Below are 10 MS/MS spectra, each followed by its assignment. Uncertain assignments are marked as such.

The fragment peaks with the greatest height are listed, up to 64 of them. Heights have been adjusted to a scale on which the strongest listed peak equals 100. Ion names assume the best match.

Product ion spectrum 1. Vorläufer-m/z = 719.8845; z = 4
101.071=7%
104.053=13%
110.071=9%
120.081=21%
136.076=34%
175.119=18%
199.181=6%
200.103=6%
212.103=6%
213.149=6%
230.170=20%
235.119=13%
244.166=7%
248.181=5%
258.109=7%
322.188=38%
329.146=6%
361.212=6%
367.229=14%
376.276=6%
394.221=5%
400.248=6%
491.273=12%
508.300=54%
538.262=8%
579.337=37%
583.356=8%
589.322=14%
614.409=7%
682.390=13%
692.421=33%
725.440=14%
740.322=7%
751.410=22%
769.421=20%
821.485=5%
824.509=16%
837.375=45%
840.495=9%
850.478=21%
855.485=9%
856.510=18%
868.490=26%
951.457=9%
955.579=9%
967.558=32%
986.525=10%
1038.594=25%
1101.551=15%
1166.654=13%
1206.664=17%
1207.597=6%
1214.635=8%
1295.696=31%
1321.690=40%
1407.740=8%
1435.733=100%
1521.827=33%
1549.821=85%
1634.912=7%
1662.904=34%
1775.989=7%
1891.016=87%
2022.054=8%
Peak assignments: 104.053 (immonium M) | 110.071 (immonium H) | 136.076 (immonium Y) | 175.119 (y1) | 230.170 (whole tag) | 235.119 (internal PH) | 361.212 (b1) | 394.221 (y3-NH3) | 491.273 (y4-NH3) | 508.300 (y4) | 579.337 (y5) | 589.322 (b3) | 692.421 (y6) | 769.421 (y13-H2O^2) | 855.485 (y7) | 986.525 (y8) | 1101.551 (y9) | 1206.664 (b6) | 1214.635 (y10) | 1321.690 (b7) | 2022.054 (b13)
Rank 1: (+229.16)-MLDEMK(+229.16)DN(+0.98)LLLDMYLAPHVR
Confidence: 35%
Not ruled out: (+229.16)-MLDEMK(+229.16)DNLLLDMYLAPHVR picked at isotope +1 (confidence 15%); another sequence or form (confidence 50%)
A deamidated peptide is hard to tell from a heavier isotope of the unmodified one.

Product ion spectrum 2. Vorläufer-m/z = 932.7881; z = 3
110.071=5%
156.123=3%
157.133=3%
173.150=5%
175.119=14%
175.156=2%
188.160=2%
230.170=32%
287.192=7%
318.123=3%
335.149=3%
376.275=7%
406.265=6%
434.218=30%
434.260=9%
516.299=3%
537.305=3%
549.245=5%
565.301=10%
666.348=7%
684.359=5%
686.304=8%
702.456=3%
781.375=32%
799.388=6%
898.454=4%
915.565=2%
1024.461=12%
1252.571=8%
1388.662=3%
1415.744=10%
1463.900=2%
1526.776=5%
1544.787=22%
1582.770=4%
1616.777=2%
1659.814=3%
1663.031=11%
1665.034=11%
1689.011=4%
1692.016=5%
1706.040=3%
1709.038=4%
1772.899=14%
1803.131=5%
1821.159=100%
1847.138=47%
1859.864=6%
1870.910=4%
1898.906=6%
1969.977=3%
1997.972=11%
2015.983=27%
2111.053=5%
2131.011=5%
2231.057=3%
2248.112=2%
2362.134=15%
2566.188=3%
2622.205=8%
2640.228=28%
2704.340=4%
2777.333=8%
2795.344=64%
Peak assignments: 110.071 (immonium H) | 175.119 (y1) | 230.170 (whole tag) | 287.192 (b1) | 318.123 (y2-NH3) | 335.149 (y2) | 406.265 (a2) | 434.218 (y3) | 434.260 (b2) | 537.305 (a3) | 549.245 (y4) | 565.301 (b3) | 666.348 (b4) | 686.304 (y5) | 781.375 (b5) | 799.388 (y6) | 898.454 (y7) | 1024.461 (b8) | 1252.571 (b10) | 1415.744 (y9) | 1526.776 (y10-H2O) | 1544.787 (y10) | 1659.814 (y11) | 1772.899 (y12) | 1870.910 (y13-NH3) | 1898.906 (b13) | 1969.977 (a14) | 1997.972 (b14) | 2015.983 (y15) | 2111.053 (b15) | 2131.011 (y16) | 2248.112 (b16)
Rank 1: (+229.16)-GFMTN(+0.98)GADIDEC(+57.02)K(+229.16)VIHDVC(+57.02)R
Confidence: 99%
Intensity explained: 46%

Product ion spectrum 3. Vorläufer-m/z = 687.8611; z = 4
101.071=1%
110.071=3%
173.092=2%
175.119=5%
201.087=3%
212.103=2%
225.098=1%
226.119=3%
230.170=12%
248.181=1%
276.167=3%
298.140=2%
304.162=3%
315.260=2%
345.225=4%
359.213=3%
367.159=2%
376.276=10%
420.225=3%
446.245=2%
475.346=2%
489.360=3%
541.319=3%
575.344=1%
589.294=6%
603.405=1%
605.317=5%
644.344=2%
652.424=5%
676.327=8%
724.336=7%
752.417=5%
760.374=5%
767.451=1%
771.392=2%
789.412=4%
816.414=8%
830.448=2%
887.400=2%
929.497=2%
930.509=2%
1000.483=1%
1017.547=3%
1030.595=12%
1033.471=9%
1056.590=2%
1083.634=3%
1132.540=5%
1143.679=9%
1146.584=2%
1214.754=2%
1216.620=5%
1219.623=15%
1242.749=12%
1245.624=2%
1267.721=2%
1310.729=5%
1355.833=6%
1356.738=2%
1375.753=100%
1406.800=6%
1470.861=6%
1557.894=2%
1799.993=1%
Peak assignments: 101.071 (immonium Q) | 175.119 (y1) | 230.170 (whole tag) | 276.167 (y2) | 589.294 (y5) | 676.327 (y6) | 789.412 (y7) | 1030.595 (b5) | 1143.679 (b6) | 1214.754 (a7) | 1242.749 (b7) | 1355.833 (b8) | 1470.861 (b9) | 1557.894 (b10) | 1799.993 (b12)
Rank 1: (+229.16)-AQK(+229.16)EDIVLN(+0.98)SQNC(+57.02)ISPSETR
Confidence: 95%
Intensity explained: 25%

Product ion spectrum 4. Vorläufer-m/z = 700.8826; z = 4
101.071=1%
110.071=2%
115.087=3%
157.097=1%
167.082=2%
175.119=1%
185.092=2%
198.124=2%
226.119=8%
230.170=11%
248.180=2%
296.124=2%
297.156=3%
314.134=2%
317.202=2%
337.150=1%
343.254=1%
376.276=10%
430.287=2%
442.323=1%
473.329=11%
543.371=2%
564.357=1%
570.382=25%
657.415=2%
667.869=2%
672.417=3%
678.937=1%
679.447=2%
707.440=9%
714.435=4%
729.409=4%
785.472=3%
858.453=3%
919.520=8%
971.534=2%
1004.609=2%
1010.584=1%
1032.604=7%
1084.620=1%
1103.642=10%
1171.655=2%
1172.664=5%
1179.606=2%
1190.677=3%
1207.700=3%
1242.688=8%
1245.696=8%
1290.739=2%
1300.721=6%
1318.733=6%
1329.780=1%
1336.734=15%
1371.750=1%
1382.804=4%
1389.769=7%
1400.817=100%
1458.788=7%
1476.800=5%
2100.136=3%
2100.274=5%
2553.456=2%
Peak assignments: 101.071 (immonium Q) | 110.071 (immonium H) | 230.170 (whole tag) | 296.124 (internal PSE-H2O) | 297.156 (internal PQA) | 314.134 (internal PSE) | 343.254 (b1) | 376.276 (y1) | 442.323 (b2) | 473.329 (y2) | 570.382 (b3) | 657.415 (y4) | 679.447 (a4) | 707.440 (b4) | 714.435 (y5) | 785.472 (y6) | 919.520 (b6) | 1004.609 (a7) | 1010.584 (y8) | 1032.604 (b7) | 1103.642 (b8) | 1172.664 (b9-H2O) | 1179.606 (y21^2) | 1190.677 (b9) | 1290.739 (a10) | 1300.721 (b10-H2O) | 1318.733 (b10) | 1371.750 (b11-H2O) | 1389.769 (b11) | 1458.788 (b12-H2O) | 1476.800 (b12)
Rank 1: (+229.16)-LVQHPDLASQASPSEPQAGSPPK(+229.16) picked at isotope +1
Confidence: 99%
Intensity explained: 45%

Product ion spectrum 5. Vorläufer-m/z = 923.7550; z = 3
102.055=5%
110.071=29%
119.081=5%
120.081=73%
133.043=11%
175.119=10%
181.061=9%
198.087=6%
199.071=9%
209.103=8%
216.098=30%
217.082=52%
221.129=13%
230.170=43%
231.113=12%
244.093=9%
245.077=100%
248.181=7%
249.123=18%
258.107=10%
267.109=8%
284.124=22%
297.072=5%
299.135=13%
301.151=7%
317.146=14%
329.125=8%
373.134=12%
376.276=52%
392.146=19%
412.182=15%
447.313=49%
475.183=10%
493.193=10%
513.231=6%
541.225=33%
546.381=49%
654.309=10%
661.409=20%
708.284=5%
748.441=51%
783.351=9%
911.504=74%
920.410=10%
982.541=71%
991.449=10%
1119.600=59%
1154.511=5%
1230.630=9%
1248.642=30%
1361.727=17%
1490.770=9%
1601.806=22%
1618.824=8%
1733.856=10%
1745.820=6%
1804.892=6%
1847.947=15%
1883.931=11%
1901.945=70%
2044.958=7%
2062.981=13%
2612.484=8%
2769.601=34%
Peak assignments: 102.055 (immonium E) | 110.071 (immonium H) | 120.081 (immonium F) | 133.043 (immonium C(cam)) | 198.087 (internal TN-H2O) | 209.103 (internal HA) | 216.098 (internal TN) | 217.082 (a2) | 221.129 (internal FT-CO) | 230.170 (whole tag) | 231.113 (internal FT-H2O) | 244.093 (internal DQ) | 245.077 (b2) | 249.123 (internal FT) | 258.107 (internal QE) | 267.109 (internal EH) | 284.124 (internal PAD) | 299.135 (internal TNT-H2O) | 317.146 (internal TNT) | 329.125 (internal C(+57.02)PA) | 373.134 (internal DQE) | 376.276 (y1) | 392.146 (b3) | 412.182 (internal PADQ) | 447.313 (y2) | 475.183 (b4-H2O) | 493.193 (b4) | 541.225 (internal PADQE) | 546.381 (y3) | 654.309 (internal PADQEI) | 661.409 (y4) | 708.284 (b6) | 748.441 (y5) | 911.504 (y6) | 982.541 (y7) | 1119.600 (y8) | 1230.630 (y9-H2O) | 1248.642 (y9) | 1361.727 (y10) | 1490.770 (y11) | 1601.806 (y12-NH3) | 1618.824 (y12) | 1733.856 (y13) | 1804.892 (y14) | 1883.931 (y15-H2O) | 1901.945 (y15) | 2044.958 (y16-NH3)
Rank 1: DEFTNTC(+57.02)PADQEIEHAYSDVAK(+229.16)
Confidence: 99%
Intensity explained: 88%

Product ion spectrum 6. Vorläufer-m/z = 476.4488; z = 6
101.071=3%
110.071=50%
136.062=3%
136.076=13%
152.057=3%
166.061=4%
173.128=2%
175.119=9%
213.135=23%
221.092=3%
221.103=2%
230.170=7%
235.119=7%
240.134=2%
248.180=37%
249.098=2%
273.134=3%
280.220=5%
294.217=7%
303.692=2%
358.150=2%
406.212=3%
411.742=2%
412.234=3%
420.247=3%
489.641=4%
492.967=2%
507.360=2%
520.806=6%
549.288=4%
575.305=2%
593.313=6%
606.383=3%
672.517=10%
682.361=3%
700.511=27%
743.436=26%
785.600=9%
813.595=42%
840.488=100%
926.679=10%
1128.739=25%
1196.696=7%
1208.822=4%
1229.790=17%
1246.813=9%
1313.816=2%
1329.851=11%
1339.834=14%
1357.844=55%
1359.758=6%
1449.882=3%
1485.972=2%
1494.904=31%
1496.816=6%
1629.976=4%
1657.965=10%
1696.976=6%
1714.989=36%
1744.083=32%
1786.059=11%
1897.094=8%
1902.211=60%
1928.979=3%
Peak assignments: 101.071 (immonium Q) | 110.071 (immonium H) | 136.076 (immonium Y) | 175.119 (y1) | 221.092 (internal YG) | 230.170 (whole tag) | 235.119 (internal PH) | 294.217 (b1^2) | 358.150 (internal HYG) | 507.360 (b5^2) | 575.305 (y15^3) | 593.313 (internal PHTTR) | 672.517 (a2) | 700.511 (b2) | 785.600 (a3) | 813.595 (b3) | 926.679 (b4) | 1128.739 (b6) | 1229.790 (b7) | 1329.851 (a8) | 1339.834 (b8-H2O) | 1357.844 (b8) | 1494.904 (b9) | 1629.976 (a10) | 1657.965 (b10) | 1696.976 (b11-H2O) | 1714.989 (b11) | 1897.094 (b13-H2O)
Rank 1: (+229.16)-K(+229.16)LLISDTQHYGVTVPHTTRAR picked at isotope +2
Confidence: 90%
Intensity explained: 52%

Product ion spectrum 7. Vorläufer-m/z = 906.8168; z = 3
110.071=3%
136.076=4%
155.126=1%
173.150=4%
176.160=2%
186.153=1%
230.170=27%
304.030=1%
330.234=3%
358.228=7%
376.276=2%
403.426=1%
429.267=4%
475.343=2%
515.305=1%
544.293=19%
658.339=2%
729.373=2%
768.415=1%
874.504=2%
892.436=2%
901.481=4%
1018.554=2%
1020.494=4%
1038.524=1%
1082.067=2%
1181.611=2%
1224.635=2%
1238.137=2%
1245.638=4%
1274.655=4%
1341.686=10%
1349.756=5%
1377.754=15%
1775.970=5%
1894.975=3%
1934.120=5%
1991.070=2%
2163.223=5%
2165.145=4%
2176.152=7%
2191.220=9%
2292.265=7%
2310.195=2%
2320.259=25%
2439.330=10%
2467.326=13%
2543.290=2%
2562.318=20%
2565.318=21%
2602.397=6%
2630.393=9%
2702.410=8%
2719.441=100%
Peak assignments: 136.076 (immonium Y) | 230.170 (whole tag) | 330.234 (a1) | 358.228 (b1) | 429.267 (b2) | 544.293 (b3) | 658.339 (b5) | 729.373 (b6) | 892.436 (b7) | 1020.494 (b8) | 1341.686 (y9) | 1349.756 (a9) | 1377.754 (b9)
Rank 1: (+229.16)-QAN(+0.98)GGAYQK(+229.16)PTK(+229.16)QEEFYA
Confidence: 90%
Intensity explained: 25%

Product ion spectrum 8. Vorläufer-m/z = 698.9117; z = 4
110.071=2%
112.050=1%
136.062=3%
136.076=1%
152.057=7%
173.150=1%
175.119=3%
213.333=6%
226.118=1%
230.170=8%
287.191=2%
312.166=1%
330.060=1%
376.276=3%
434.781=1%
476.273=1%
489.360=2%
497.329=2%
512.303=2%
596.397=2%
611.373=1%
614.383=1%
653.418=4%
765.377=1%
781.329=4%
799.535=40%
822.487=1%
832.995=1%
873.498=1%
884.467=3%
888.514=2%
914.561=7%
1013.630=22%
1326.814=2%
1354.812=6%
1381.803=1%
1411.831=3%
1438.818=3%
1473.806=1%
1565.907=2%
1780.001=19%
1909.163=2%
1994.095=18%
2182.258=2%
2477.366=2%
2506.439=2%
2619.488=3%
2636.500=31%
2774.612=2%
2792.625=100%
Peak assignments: 175.119 (y1) | 226.118 (internal PQ) | 230.170 (whole tag) | 287.191 (b1) | 312.166 (y3-NH3) | 512.303 (b3) | 611.373 (b4) | 799.535 (y5) | 832.995 (b13^2) | 884.467 (b7) | 914.561 (y6) | 1013.630 (y7) | 1326.814 (a9) | 1354.812 (b9) | 1381.803 (y11) | 1411.831 (b10) | 1438.818 (y12) | 1565.907 (b12) | 1780.001 (b14) | 1909.163 (y14) | 1994.095 (b16) | 2182.258 (y17) | 2506.439 (y20) | 2792.625 (p)
Rank 1: (+229.16)-GPQVSGELK(+229.16)GPGVDVN(+0.98)LK(+229.16)GPR
Confidence: 99%
Intensity explained: 74%

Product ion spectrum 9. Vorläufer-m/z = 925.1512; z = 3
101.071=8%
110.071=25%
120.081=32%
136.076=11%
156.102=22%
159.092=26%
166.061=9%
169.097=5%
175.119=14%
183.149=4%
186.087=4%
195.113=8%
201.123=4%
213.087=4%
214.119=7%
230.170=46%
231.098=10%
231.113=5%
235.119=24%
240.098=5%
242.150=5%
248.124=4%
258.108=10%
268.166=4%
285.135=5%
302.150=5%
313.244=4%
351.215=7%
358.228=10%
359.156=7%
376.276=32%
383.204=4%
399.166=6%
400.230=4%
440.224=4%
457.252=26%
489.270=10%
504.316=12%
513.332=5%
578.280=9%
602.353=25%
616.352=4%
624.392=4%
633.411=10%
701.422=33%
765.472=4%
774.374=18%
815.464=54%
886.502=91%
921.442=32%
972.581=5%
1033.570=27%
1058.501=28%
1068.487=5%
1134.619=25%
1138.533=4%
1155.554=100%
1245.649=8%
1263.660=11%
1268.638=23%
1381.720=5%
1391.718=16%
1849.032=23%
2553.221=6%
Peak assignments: 101.071 (immonium Q) | 110.071 (immonium H) | 120.081 (immonium F) | 175.119 (y1) | 186.087 (internal NA) | 213.087 (internal TE-H2O) | 214.119 (internal VN) | 230.170 (whole tag) | 231.098 (internal TE) | 235.119 (internal PH) | 240.098 (internal EQ-H2O) | 242.150 (internal QI) | 258.108 (internal EQ) | 285.135 (y5-NH3^2) | 358.228 (b1) | 359.156 (internal TEQ) | 383.204 (y3-NH3) | 400.230 (y3) | 440.224 (y4-NH3) | 457.252 (y4) | 489.270 (b2) | 578.280 (y10^2) | 602.353 (b3) | 701.422 (b4) | 774.374 (y7) | 815.464 (b5) | 886.502 (b6) | 921.442 (y8) | 1033.570 (b7) | 1058.501 (y9) | 1134.619 (b8) | 1138.533 (y10-NH3) | 1155.554 (y10) | 1245.649 (b9-H2O) | 1263.660 (b9) | 1268.638 (y11) | 1381.720 (y12) | 1391.718 (b10)
Rank 1: (+229.16)-QMLVNAFTEQILPHFSTEGPQR picked at isotope +1
Confidence: 99%
Intensity explained: 77%

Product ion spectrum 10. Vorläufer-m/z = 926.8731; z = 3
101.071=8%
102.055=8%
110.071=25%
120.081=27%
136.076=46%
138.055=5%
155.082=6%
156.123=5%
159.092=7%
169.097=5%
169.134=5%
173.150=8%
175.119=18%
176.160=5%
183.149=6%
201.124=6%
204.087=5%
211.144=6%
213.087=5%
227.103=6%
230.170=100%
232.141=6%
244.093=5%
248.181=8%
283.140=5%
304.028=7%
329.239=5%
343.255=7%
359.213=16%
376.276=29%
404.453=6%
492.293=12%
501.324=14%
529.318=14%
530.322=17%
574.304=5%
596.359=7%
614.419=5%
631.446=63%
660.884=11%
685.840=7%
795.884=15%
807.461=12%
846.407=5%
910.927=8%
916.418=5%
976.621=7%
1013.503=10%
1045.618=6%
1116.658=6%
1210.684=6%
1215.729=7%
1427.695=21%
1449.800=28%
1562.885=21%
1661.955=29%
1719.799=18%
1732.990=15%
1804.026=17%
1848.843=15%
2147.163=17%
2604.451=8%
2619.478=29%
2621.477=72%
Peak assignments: 101.071 (immonium Q) | 102.055 (immonium E) | 120.081 (immonium F) | 230.170 (whole tag) | 359.213 (b1) | 376.276 (y1) | 574.304 (b3) | 596.359 (b6^2) | 614.419 (y3-NH3) | 631.446 (y3) | 660.884 (b7^2) | 1045.618 (y7) | 1116.658 (y8) | 1215.729 (y9) | 1449.800 (b8) | 1562.885 (b9) | 1661.955 (b10) | 1732.990 (b11) | 1804.026 (b12) | 2147.163 (b15)
Rank 1: (+229.16)-ESQFLK(+229.16)EELVAAVEDVRK(+229.16) picked at isotope +1
Confidence: 99%
Intensity explained: 45%

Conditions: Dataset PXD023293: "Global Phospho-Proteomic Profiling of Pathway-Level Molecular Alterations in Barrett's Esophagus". The sample was taken from Homo sapiens. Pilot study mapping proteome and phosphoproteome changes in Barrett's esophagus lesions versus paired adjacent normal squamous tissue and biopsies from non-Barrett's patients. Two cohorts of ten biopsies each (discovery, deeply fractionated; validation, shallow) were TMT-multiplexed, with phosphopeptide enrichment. Protein digestion was performed with trypsin. Tandem mass spectra were obtained on Q Exactive HF-X. The peak lists were processed by MaxQuant, which moves fragments of known charge to their 1+ m/z.